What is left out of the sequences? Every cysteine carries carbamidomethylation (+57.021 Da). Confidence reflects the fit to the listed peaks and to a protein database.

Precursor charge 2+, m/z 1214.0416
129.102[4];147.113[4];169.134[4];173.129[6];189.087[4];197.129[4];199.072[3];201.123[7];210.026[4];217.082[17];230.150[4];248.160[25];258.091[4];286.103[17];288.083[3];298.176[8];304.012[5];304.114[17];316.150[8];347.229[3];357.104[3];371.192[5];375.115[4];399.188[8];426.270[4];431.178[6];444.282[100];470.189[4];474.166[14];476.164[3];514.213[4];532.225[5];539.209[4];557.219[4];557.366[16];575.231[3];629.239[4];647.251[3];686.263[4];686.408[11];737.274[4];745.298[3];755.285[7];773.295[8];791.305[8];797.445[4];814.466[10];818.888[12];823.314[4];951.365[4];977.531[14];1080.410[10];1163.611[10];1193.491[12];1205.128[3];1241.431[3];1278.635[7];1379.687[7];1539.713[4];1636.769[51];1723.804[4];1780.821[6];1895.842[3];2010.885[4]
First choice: SESLDDGSPCTDWYQELPVTK
Match confidence: high, 99%
Elemental formula: C104H155N25O40S; Explained intensity: 86%; Protein: NACHT, LRR and PYD domains-containing protein 13 (NLRP13, Q86W25); Position in protein: 323-343; Neutral mass: 2426.069 Da; Order not fixed by the main ion series: S1-E2
Annotated peaks: 129.10 [y1-18]; 147.11 [y1]; 169.13 [internal PV-28]; 173.13 [internal SL-28]; 189.09 [a2]; 197.13 [internal PV]; 199.07 [b2-18]; 201.12 [internal SL]; 217.08 [b2]; 230.15 [y2-18]; 248.16 [y2]; 258.09 [internal PC]; 286.10 [b3-18]; 288.08 [internal DDG]; 298.18 [internal PVT]; 304.11 [b3]; 316.15 [internal SLD]; 347.23 [y3]; 371.19 [internal QEL]; 375.12 [internal DDGS]; 399.19 [b4-18]; 426.27 [y4-18]; 431.18 [internal SLDD]; 444.28 [y4]; 474.17 [internal PCTD]; 514.21 [b5-18]; 532.23 [b5]; 557.37 [y5]; 629.24 [b6-18]; 647.25 [b6]; 686.26 [b7-18]; 686.41 [y6]; 773.30 [b8-18]; 791.31 [b8]; 797.45 [y7-17]; 814.47 [y7]; 818.89 [y13^2]; 977.53 [y8]; 1163.61 [y9]; 1278.64 [y10]; 1379.69 [y11]; 1539.71 [y12]; 1636.77 [y13]; 1723.80 [y14]; 1780.82 [y15]; 1895.84 [y16]; 2010.89 [y17]

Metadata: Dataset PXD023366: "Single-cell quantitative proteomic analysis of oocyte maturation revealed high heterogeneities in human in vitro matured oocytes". The sample was prepared from Homo sapiens. Enzymatic digestion was performed using trypsin. Spectra were acquired by HCD fragmentation; the instrument was Q Exactive HF.